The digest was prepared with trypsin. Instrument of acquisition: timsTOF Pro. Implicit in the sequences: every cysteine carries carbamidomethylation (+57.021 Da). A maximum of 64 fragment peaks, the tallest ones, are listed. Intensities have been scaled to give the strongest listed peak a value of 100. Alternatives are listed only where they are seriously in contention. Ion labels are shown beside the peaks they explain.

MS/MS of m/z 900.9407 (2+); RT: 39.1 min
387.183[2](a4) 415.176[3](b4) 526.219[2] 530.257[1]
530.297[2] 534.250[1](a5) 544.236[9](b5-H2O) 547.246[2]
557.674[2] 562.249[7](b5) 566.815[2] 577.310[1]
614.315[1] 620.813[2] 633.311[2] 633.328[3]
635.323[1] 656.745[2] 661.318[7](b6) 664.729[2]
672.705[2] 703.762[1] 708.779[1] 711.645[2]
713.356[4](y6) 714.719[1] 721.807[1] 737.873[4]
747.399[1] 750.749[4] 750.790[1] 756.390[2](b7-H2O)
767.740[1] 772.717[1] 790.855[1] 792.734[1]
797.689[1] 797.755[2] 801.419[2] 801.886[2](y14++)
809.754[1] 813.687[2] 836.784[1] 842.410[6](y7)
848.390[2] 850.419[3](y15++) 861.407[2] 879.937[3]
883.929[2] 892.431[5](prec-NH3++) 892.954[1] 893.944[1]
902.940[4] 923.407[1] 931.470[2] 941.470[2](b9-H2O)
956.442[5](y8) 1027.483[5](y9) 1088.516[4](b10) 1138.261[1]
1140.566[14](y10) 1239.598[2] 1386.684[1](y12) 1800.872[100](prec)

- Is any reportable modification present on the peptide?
  No, none.

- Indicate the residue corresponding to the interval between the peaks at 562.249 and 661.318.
  The match is valine (V): gap 99.069, residue mass 99.068.

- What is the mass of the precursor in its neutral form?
  It comes to 1799.867 Da, via (m/z − 1.00728) × 2.

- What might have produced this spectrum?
  TPESFVLANEHNTSVR (confidence 99%)

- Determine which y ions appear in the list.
  y6, y7, y8, y9, y10, y12, y14 and y15.